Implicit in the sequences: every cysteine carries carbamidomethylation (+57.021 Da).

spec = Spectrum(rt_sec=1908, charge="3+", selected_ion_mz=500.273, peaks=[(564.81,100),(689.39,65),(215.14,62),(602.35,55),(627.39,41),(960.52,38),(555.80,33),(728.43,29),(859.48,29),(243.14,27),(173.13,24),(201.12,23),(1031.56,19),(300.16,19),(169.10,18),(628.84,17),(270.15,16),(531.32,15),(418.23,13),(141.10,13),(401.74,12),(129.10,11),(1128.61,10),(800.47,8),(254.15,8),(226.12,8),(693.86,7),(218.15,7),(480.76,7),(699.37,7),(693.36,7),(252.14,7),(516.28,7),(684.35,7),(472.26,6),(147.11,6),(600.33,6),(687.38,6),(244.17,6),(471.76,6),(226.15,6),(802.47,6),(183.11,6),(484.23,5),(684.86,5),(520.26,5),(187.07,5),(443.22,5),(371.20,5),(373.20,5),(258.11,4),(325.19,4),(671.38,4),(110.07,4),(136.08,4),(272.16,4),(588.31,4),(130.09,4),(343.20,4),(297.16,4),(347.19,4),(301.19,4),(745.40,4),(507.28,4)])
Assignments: internal AP-28 = 141.10, internal AP = 169.10, internal EG = 187.07, a2 = 215.14, internal PK = 226.15, b2 = 243.14, internal EGA = 258.11, a3 = 272.16, b3 = 300.16, b4 = 371.20, y9-18^2 = 471.76, y9-17^2 = 472.26, y9^2 = 480.76, y10-18^2 = 507.28, y10^2 = 516.28, y11-18^2 = 555.80, y11^2 = 564.81, y12^2 = 600.33, y6 = 627.39, y13^2 = 628.84, y14-18^2 = 684.35, y14^2 = 693.36, y14^2+i = 693.86, y7 = 728.43, y8 = 859.48, y9 = 960.52, y10 = 1031.56, y11 = 1128.61
Suggested sequence: LEGAPATMTPKLGRG [0.90]
Modifications: none
Monoisotopic mass: 1497.7973 Da
Intensity explained: 58%
Protein match: Protein MCM10 homolog (MCM10, Q7L590)
Protein positions: 617-631
Species: Homo sapiens
Measured neutral mass: 1497.797 Da
Order taken from the database: P10-G15

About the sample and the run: The sample originates from Homo sapiens. Fragmentation | HCD.